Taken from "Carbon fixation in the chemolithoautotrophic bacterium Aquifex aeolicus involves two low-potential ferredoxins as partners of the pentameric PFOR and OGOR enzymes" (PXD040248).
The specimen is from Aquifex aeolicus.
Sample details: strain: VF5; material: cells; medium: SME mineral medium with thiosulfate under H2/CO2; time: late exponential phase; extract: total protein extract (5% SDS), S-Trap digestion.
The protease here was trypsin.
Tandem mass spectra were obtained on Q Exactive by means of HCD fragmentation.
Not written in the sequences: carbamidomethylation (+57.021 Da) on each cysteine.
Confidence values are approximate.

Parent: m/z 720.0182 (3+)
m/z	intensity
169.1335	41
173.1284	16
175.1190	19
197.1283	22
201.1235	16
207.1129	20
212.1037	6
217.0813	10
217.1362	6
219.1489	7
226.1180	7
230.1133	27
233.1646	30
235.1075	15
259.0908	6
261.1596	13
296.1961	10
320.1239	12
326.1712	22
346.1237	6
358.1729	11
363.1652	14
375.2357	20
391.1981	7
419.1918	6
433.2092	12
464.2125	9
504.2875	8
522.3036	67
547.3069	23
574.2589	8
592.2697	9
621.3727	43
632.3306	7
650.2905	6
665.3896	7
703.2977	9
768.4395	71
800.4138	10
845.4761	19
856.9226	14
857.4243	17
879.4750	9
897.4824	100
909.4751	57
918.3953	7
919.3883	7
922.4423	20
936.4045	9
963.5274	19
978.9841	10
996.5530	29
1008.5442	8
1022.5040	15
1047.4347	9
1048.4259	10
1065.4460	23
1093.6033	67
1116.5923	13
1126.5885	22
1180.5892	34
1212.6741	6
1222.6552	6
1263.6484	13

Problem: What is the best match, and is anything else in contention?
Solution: AYQTQQSEEPVEFVFSIR
Assignment confidence: confident, 99%

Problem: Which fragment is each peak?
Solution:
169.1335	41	int PV-28
173.1284	16	int SI-28
175.1190	19	y1
197.1283	22	int PV
201.1235	16	int SI
207.1129	20	a2
212.1037	6	int QT-18
217.0813	10	int SE
217.1362	6	unknown
219.1489	7	unknown
226.1180	7	unknown
230.1133	27	int QT
233.1646	30	unknown
235.1075	15	b2
259.0908	6	int EE
261.1596	13	unknown
296.1961	10	unknown
320.1239	12	unknown
326.1712	22	int EPV
346.1237	6	int SEE
358.1729	11	int QTQ
363.1652	14	b3
375.2357	20	y3
391.1981	7	unknown
419.1918	6	unknown
433.2092	12	unknown
464.2125	9	b4
504.2875	8	y4-18
522.3036	67	y4
547.3069	23	y9(2+)
574.2589	8	b5-18
592.2697	9	b5
621.3727	43	y5
632.3306	7	unknown
650.2905	6	unknown
665.3896	7	unknown
703.2977	9	b6-17
768.4395	71	y6
800.4138	10	unknown
845.4761	19	unknown
856.9226	14	unknown
857.4243	17	unknown
879.4750	9	y7-18
897.4824	100	y7
909.4751	57	unknown
918.3953	7	b8-18
919.3883	7	b8-17
922.4423	20	unknown
936.4045	9	b8
963.5274	19	unknown
978.9841	10	unknown
996.5530	29	y8
1008.5442	8	unknown
1022.5040	15	unknown
1047.4347	9	b9-18
1048.4259	10	b9-17
1065.4460	23	b9
1093.6033	67	y9
1116.5923	13	unknown
1126.5885	22	unknown
1180.5892	34	unknown
1212.6741	6	unknown
1222.6552	6	y10
1263.6484	13	unknown
Probably mixed in: LFGDVPM(ox)YIELK, charge 2, m/z 720.88; its peaks: b2 261.16, b4 433.21, y5 665.39, y7 909.48, y8 1008.54, y10 1180.59